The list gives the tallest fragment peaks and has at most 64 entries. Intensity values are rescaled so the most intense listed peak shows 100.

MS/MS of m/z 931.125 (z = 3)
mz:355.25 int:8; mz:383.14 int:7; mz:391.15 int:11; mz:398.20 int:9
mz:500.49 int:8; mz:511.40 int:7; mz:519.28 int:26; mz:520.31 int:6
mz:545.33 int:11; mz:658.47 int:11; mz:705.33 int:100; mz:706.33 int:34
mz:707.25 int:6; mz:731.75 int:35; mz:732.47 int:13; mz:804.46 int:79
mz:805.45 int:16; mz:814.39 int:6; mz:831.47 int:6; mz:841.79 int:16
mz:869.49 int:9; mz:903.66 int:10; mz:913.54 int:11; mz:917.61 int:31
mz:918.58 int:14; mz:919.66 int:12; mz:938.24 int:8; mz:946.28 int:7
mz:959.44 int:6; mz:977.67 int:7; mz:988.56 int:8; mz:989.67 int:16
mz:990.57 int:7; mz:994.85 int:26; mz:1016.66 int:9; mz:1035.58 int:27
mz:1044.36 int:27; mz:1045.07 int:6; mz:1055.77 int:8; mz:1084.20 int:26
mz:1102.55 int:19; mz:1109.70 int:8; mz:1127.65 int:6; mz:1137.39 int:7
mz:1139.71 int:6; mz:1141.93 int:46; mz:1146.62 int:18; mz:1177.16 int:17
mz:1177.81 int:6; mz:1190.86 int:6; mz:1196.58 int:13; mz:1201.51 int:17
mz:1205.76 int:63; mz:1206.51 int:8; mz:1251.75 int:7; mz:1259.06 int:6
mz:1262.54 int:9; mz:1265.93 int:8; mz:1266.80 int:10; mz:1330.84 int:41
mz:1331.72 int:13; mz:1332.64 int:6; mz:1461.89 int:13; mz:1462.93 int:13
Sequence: ETAVVWDKNTGEPVYNAIVWQDTR (confidence 90%)
Elemental formula: C125H187N33O40 | Monoisotopic mass: 2790.3613 Da | Explained intensity: 56% | Bonds covered: 10 of 23 | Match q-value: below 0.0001 | Protein's organism: Cutibacterium granulosum | Residues the ladder does not order: E1-V4, W6-E12, P13-Y15, D22-R24
Matched peaks: b4-H2O 383.14; y3 391.15; b5 500.49; y4 519.28; y4 iso1 520.31; a6 or y17-H2O^3 658.47; y5 705.33; y5 iso1 706.33; y12^2 731.75; y6 804.46; y6 iso1 805.45; y7 917.61; y7 iso1 918.58; b17^2 938.24; y8 988.56; b18^2 994.85; b19^2 1044.36; y9 1102.55; b10-NH3 1127.65; b20^2 1137.39; y19^2 1146.62; y20^2 1196.58; b11 or b21^2 1201.51; b12 1330.84; y12 1461.89; y12 iso1 1462.93

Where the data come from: Sample from Cutibacterium granulosum DSM 20700. The protease used was trypsin. The spectra come from Orbitrap Fusion Lumos, and fragmentation was by CID. Low-resolution MS/MS; allow 0.5 m/z on fragment masses.